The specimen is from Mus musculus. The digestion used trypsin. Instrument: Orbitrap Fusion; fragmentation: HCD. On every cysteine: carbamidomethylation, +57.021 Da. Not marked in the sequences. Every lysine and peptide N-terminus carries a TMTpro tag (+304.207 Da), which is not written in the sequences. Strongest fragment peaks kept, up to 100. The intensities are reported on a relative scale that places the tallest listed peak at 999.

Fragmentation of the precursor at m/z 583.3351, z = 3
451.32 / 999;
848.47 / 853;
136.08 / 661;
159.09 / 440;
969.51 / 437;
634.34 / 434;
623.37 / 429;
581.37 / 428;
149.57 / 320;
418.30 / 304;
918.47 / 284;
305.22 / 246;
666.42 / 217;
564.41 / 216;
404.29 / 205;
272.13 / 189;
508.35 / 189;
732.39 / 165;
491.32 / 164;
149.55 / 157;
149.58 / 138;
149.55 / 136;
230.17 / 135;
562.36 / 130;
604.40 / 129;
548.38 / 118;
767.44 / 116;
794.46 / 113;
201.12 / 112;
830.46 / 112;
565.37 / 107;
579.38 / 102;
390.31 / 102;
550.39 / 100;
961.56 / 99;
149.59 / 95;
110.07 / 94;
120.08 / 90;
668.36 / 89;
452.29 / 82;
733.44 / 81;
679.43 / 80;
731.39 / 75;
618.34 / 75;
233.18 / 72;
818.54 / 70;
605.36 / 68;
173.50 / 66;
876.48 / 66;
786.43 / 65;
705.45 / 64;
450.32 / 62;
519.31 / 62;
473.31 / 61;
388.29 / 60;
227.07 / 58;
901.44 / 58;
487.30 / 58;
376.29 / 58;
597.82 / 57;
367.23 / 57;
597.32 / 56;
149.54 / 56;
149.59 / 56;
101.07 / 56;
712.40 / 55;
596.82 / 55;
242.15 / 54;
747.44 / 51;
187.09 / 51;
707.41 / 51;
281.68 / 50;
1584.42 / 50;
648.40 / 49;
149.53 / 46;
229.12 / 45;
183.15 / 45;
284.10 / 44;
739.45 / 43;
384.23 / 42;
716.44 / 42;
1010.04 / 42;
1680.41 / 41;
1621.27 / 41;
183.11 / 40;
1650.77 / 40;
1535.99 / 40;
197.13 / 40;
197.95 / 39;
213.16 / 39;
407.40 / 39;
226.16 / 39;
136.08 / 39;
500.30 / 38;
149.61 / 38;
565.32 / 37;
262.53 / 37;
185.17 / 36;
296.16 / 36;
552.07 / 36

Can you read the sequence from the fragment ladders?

Taking the precursor at m/z 583.3351 with its charge of 3+, we get a neutral mass of 1746.983 Da.

Here is the y series, read from the C-terminus and starting from water plus a proton (19.018):
y1 451.32: +432.30 = K(+304.21)
y2 579.38: +128.06 = Q
y3 666.42: +87.04 = S
What is left from the last y ion to MH+: 1081.57 = a gap, not read here

b ions in order from the N-terminus, measured from a proton (1.007):
b1 418.30: +417.29 = L/I with the terminal +304.21
b2 581.37: +163.07 = Y
b3 767.44: +186.07 = W
b5 969.51: +202.07 = a gap that fits A + M, or D + S (order open)

Given the precursor mass, the b ion at 969.51 and the y ion at 666.42 break bonds that are 113.07 apart: L/I

Sequence with mass gaps: LYW<202.07>LSQK. Each L may be isoleucine.

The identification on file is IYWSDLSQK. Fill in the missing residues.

The gap of 202.07 is SD, calculated 202.059.
The whole peptide comes to 1746.980 Da, against 1746.983 measured.

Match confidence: confident, 99%
Labelled peaks:
101.07 → imm. Q
136.08 → imm. Y
159.09 → imm. W
226.16 → y1++
281.68 → y2-NH3++
305.22 → intact tag
390.31 → a1+
418.30 → b1+
451.32 → y1+
562.36 → y2-NH3+
579.38 → y2+
581.37 → b2+
648.40 → y3-H2O+
666.42 → y3+
739.45 → a3+
767.44 → b3+
969.51 → b5+